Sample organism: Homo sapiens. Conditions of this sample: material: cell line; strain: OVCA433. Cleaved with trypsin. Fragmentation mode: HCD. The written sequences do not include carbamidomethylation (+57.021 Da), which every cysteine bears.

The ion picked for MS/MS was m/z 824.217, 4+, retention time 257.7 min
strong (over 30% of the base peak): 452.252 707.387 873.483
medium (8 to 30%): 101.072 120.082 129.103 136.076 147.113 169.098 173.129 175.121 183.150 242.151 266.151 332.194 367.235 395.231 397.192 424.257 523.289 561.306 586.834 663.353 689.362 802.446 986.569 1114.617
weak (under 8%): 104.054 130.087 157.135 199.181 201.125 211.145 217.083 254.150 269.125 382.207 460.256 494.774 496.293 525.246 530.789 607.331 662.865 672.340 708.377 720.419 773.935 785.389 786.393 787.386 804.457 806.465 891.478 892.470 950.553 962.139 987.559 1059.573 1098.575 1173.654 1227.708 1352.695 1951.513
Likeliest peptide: [-17.0265]-QGLLGAPPAMPLLNGPALSTALLQLALQTQGQK, 0.90
Mods: cyclisation to pyroglutamate on the N-terminus
Molecular formula: C148H249N39O43S
Theoretical neutral mass: 3292.8217 Da
Intensity explained: 68%
Protein: Ribonucleoprotein PTB-binding 1 (RAVER1, Q8IY67)
Location: 359-391
Taxon: Homo sapiens
Assigned peaks:
147.11  y1
332.19  y3
460.26  y4
561.31  y5
689.36  y6
802.45  y7
873.48  y8
986.57  y9
1114.62  y10
1227.71  y11
395.23  b4
452.25  b5
523.29  b6
129.10  y1-H2O
130.09  y1-NH3
672.34  y6-NH3
254.15  a3
367.24  a4
424.26  a5
169.10  int(AP)
173.13  int(LS-CO)
183.15  int(PL-CO)
201.13  int(LS)
211.15  int(PL)
242.15  int(LQ)
266.15  int(APP)
269.13  int(NGP)
397.19  int(PPAM)
607.33  int(PPAMPL)
101.07  imm(Q)
104.05  imm(M)